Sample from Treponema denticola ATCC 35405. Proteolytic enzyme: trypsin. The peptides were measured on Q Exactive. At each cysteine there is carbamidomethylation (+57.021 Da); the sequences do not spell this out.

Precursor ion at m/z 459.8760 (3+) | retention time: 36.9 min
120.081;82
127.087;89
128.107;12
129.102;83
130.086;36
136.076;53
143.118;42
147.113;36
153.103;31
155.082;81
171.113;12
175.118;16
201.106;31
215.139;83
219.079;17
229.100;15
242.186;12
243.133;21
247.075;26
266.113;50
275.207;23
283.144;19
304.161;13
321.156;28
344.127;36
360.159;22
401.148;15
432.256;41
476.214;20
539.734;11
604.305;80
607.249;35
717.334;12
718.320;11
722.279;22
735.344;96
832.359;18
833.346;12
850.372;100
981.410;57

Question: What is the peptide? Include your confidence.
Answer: IEGPMDMGDREK (confidence 99%)

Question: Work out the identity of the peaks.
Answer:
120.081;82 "none"
127.087;89 "GP-CO internal"
128.107;12 "none"
129.102;83 "y1-H2O"
130.086;36 "y1-NH3"
136.076;53 "none"
143.118;42 "none"
147.113;36 "y1"
153.103;31 "none"
155.082;81 "GP internal"
171.113;12 "none"
175.118;16 "none"
201.106;31 "PM-CO internal"
215.139;83 "a2"
219.079;17 "MD-CO internal"
229.100;15 "PM internal"
242.186;12 "none"
243.133;21 "b2"
247.075;26 "MD internal"
266.113;50 "none"
275.207;23 "none"
283.144;19 "none"
304.161;13 "none"
321.156;28 "none"
344.127;36 "PMD internal"
360.159;22 "y9+++"
401.148;15 "GPMD internal"
432.256;41 "y3"
476.214;20 "none"
539.734;11 "y9++"
604.305;80 "y5"
607.249;35 "b11-H2O++"
717.334;12 "y6-H2O"
718.320;11 "y6-NH3"
722.279;22 "none"
735.344;96 "y6"
832.359;18 "y7-H2O"
833.346;12 "y7-NH3"
850.372;100 "y7"
981.410;57 "y8"